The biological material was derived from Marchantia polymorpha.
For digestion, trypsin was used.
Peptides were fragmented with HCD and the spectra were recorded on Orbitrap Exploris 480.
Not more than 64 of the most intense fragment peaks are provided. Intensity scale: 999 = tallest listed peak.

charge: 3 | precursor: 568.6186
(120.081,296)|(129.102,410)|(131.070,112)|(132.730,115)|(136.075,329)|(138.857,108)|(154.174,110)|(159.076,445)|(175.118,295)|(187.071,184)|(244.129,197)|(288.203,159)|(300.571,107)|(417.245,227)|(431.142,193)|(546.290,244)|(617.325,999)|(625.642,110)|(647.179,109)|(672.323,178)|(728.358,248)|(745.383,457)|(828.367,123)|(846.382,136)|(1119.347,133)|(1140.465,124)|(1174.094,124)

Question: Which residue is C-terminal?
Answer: It is arginine (R).

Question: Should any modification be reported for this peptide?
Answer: No, nothing to report.

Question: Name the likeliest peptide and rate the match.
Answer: DAEDKISSLQAELER (secure)

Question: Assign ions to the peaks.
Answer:
y5 617.325
y6 745.383
a2 159.076
y1 175.118
y6-NH3 728.358
y4 546.290
y3 417.245
internal DK 244.129
b4 431.142
b2 187.071
b6 672.323
b8 846.382
b8-H2O 828.367